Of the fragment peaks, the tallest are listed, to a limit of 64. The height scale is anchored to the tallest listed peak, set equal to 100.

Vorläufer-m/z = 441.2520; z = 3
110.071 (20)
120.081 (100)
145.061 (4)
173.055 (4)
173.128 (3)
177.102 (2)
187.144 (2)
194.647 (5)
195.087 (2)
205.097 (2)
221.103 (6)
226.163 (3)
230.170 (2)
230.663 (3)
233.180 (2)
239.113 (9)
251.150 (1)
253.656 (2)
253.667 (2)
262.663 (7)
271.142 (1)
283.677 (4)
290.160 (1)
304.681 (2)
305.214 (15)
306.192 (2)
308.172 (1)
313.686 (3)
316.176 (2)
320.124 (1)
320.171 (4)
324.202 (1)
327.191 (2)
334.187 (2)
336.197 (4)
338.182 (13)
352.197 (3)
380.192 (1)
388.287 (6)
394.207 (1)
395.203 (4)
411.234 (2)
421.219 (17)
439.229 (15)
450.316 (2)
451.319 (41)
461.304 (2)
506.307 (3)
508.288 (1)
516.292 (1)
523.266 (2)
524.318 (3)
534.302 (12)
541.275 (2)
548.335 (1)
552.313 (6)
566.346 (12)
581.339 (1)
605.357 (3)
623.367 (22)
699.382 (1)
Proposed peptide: SLHTLFGDK(+304.21)
Estimated confidence: 99%
Next best: none close
Modified residues: a TMTpro tag on K9
Theoretical neutral mass: 1320.7362 Da
Precursor mass error: -1.6 ppm
Cleavages seen: 6 of 8
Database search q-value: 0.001
Taxon: Homo sapiens
Fragment assignments:
mz,ion
110.07,H immonium
120.08,F immonium
145.06,int. GD-CO
173.06,int. GD
173.13,a(2)
177.10,int. FG-CO
205.10,int. FG
221.10,int. HT-H2O
226.16,y(1)^2
239.11,int. HT
251.15,int. LH
283.68,y(2)^2
305.21,tag ion
320.12,int. FGD
320.17,b(3)-H2O
334.19,int. LHT-H2O
338.18,b(3)
352.20,int. LHT
411.23,a(4)
421.22,b(4)-H2O
439.23,b(4)
451.32,y(1)
524.32,a(5)
534.30,b(5)-H2O
548.34,y(2)-H2O
552.31,b(5)
566.35,y(2)
605.36,y(3)-H2O
623.37,y(3)
699.38,b(6)

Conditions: Sampled organism(s): Homo sapiens. The peptides result from digestion with trypsin. Recorded with HCD fragmentation (instrument: Orbitrap Exploris 480).